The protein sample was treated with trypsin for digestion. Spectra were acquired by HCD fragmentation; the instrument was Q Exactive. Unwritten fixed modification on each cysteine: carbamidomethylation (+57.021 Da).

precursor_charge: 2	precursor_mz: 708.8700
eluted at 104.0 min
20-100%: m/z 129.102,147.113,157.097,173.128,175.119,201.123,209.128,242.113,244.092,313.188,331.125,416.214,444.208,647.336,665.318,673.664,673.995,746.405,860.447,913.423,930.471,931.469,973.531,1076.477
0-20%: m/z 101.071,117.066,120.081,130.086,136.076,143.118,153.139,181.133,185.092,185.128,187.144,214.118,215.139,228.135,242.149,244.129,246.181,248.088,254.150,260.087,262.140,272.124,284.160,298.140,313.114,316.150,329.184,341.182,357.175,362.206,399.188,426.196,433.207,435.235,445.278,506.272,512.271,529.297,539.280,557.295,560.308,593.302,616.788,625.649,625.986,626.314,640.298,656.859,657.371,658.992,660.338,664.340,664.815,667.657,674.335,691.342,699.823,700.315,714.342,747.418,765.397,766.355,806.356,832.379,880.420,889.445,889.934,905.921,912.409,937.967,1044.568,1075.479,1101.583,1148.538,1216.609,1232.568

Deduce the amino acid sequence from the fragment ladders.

The precursor is at m/z 708.8700, its charge is 2+, and its neutral mass is 1415.725 Da.

y series | from C-terminus | start H2O + H+ (19.018):
y1 147.113: +128.095 = K
y2 246.181: +99.068 = V
y4 445.278: +199.097 = a gap consistent with A + Q
y5 560.308: +115.030 = D
y6 647.336: +87.028 = S
y7 746.405: +99.069 = V
y8 860.447: +114.042 = N
y9 973.531: +113.084 = L/I
y10 1044.568: +71.037 = A
y11 1101.583: +57.015 = G
y12 1216.609: +115.026 = D
Going from the last y ion to the whole peptide (MH+): 200.12 = a gap consistent with L/I + S, or T + V

The b series goes from the N-terminus, and its starting value is a proton (1.007):
b2 201.123: +200.116 = a gap consistent with L/I + S, or T + V
b3 316.150: +115.027 = D
b 444.208: +128.058 = a gap consistent with Q, or A + G
b 557.295: +113.087 = L/I

Reading, N- to C-terminus: [gap 200.116]DGALNVSD[gap 199.097]VK (unresolved stretches are given as masses). Read L as L or I.

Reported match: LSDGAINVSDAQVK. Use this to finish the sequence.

The gap of 200.116 is LS, calculated 200.116.
The gap of 199.097 is AQ, calculated 199.096.
Its calculated mass is 1415.726 Da, and the precursor gives 1415.725.

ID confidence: firm, 99%
Peak labels: 101.071 [immonium Q]; 129.102 [y1-H2O]; 130.086 [y1-NH3]; 147.113 [y1]; 173.128 [a2]; 201.123 [b2]; 242.149 [int(GAI)]; 244.092 [int(DGA)]; 246.181 [y2]; 260.087 [int(SDG)]; 298.140 [b3-H2O]; 316.150 [b3]; 331.125 [int(SDGA)]; 357.175 [int(DGAI)]; 416.214 [a5]; 426.196 [b5-H2O]; 444.208 [b5]; 445.278 [y4]; 529.297 [a6]; 539.280 [b6-H2O]; 557.295 [b6]; 560.308 [y5]; 647.336 [y6]; 746.405 [y7]; 860.447 [y8]; 973.531 [y9]; 1044.568 [y10]; 1101.583 [y11]; 1216.609 [y12]
Further peaks fit a co-eluting peptide: SPGVYFKDEMDK [z=2] - 185.092 [b2]; 242.113 [b3]; 262.140 [y2]; 341.182 [b4]; 912.409 [y7]; 1075.479 [y8]